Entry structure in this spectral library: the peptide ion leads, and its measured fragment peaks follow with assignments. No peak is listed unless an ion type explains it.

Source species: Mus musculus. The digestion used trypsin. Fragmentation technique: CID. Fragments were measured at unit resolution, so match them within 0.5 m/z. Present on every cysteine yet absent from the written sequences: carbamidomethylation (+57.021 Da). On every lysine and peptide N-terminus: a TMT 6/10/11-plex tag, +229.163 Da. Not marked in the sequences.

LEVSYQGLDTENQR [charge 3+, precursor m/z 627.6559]
411.21 8 b5^2
417.12 18 y3
418.03 4 y3 M+1
438.01 3 y7^2
466.69 13 y8^2
503.82 31 b7^2
530.81 14 y9^2
546.15 13 y4
547.04 3 y4 M+1
560.34 61 b8^2
571.17 6 b3
612.23 4 y10^2
617.69 14 b9^2
621.75 100 p-18^3
640.13 4 b4-18
647.04 12 y5
648.02 5 y5 M+1
658.10 8 b4
659.34 11 b10-18^2
668.36 21 b10^2
733.01 10 b11^2
744.15 10 y6-18
762.09 30 y6
763.07 11 y6 M+1
821.19 8 b5
854.14 13 b13^2
932.10 11 y8
933.06 7 y8 M+1
949.26 9 b6
1006.26 8 b7
1007.28 6 b7 M+1
Assignment confidence: almost certain

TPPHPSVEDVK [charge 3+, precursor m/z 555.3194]
376.18 20 y1
423.57 8 b6^2
464.22 24 b7-18^2
473.16 7 b7^2
475.16 17 y2
476.09 3 y2 M+1
501.68 100 y7^2
537.74 34 b8^2
549.18 65 p-18^3
590.35 19 y3
595.21 31 b9^2
662.33 78 b4
719.15 20 y4
Assignment confidence: almost certain

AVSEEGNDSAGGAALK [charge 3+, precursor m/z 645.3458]
376.38 62 y1
377.35 6 y1 M+1
400.39 2 b2
489.34 40 y2
490.33 6 y2 M+1
542.31 8 y3-18
560.36 21 y3
561.39 3 y3 M+1
586.28 15 b10-18^2 or y11-18^2
624.16 19 b11^2
688.01 45 b13^2
723.33 97 b14^2
779.93 100 b15^2
898.45 2 b7-18
903.54 2 y8
Assignment confidence: almost certain